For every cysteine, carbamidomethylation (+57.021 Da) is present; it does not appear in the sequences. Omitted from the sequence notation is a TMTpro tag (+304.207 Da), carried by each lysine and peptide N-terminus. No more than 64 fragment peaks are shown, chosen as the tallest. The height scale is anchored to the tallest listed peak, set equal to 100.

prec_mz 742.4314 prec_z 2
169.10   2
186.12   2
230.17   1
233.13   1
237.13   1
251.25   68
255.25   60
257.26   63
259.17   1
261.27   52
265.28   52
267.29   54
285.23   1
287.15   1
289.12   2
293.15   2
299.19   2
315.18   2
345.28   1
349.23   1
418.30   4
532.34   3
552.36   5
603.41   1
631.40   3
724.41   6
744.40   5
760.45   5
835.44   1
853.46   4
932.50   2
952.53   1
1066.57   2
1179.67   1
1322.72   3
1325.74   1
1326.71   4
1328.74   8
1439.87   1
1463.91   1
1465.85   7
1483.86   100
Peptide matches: {"LNVQ(deam)GDTK": 0.80}
Precursor neutral mass: 1482.848 Da
Interpreted peaks:
169.10   2 (?)
186.12   2 (?)
230.17   1 (?)
233.13   1 (?)
237.13   1 (?)
251.25   68 (?)
255.25   60 (?)
257.26   63 (?)
259.17   1 (?)
261.27   52 (?)
265.28   52 (?)
267.29   54 (?)
285.23   1 (?)
287.15   1 (?)
289.12   2 (?)
293.15   2 (?)
299.19   2 (?)
315.18   2 (?)
345.28   1 (?)
349.23   1 (?)
418.30   4 (b1)
532.34   3 (b2)
552.36   5 (y2)
603.41   1 (a3)
631.40   3 (b3)
724.41   6 (y4)
744.40   5 (?)
760.45   5 (b4)
835.44   1 (y5-H2O)
853.46   4 (y5)
932.50   2 (b6)
952.53   1 (y6)
1066.57   2 (y7)
1179.67   1 (?)
1322.72   3 (?)
1325.74   1 (?)
1326.71   4 (?)
1328.74   8 (?)
1439.87   1 (?)
1463.91   1 (?)
1465.85   7 (?)
1483.86   100 (prec)

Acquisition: In terms of species, the sample is from Cricetulus griseus. Experimental condition: run type: fraction series; strain: CHO-K1 GS; material: cells; extract: tryptic peptides, high pH reversed-phase fraction; fraction: fraction 2. Cleaved with trypsin. What were the spectra measured on? timsTOF Pro.